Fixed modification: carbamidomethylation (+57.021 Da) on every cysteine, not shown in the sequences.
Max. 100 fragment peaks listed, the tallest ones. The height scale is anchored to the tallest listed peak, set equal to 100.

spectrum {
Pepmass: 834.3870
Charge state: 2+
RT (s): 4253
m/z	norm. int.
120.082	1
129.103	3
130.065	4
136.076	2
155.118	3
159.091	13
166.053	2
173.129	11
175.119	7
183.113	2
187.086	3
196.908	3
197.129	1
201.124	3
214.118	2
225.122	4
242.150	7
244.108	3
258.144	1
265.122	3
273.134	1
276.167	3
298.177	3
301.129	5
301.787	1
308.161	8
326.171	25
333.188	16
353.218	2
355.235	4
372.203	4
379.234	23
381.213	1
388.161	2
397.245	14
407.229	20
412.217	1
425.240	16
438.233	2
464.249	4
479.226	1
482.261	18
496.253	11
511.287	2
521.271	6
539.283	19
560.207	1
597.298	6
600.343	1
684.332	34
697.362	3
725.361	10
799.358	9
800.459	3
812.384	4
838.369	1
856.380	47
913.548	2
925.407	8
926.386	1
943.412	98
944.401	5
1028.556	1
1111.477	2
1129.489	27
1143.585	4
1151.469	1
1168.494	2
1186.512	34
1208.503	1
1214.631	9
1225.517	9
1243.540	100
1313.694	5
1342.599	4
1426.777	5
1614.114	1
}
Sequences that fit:
1. [Gln->pyro-Glu]-QLTVGGWSGDSTYGTR | 99%
Modifications: cyclisation to pyroglutamate on the N-terminus
Molecular formula: C72H106N20O26
Intensity explained: 85%
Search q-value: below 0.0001
Protein match: WSC domain-containing protein (SMACR_04850, A0A8S8ZXU5)
Residues: 474-489
Peak labels: 136.08 is Imm-Y; 159.09 is Imm-W; 173.13 is internal TV-CO; 175.12 is y1; 183.11 is internal TV-H2O; 197.13 is a2; 201.12 is internal TV; 214.12 is internal VGG; 225.12 is b2; 244.11 is internal GW; 258.14 is internal TVG; 276.17 is y2; 298.18 is a3; 301.13 is internal GGW; 308.16 is b3-H2O; 326.17 is b3; 333.19 is y3; 388.16 is internal GGWS; 397.25 is a4; 407.23 is b4-H2O; 425.24 is b4; 464.25 is b5-H2O; 479.23 is y4-NH3; 482.26 is b5; 496.25 is y4; 511.29 is a6; 521.27 is b6-H2O; 539.28 is b6; 597.30 is y5; 684.33 is y6; 697.36 is a7; 725.36 is b7; 799.36 is y7; 838.37 is y8-H2O; 856.38 is y8; 925.41 is y9-H2O; 926.39 is y9-NH3; 943.41 is y9; 1111.48 is y10-H2O; 1129.49 is y10; 1168.49 is y11-H2O; 1186.51 is y11; 1225.52 is y12-H2O; 1243.54 is y12; 1342.60 is y13

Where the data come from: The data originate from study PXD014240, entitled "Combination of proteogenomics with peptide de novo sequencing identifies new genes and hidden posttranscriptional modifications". Source species: Sordaria macrospora. Conditions of this sample: strain: R19027 (wild type); genotype: wild type; genome: PRJNA391581; material: mycelium; time: 7 days; medium: BMM liquid medium; method: trypsin digestion, pH 8. Cleaved with trypsin.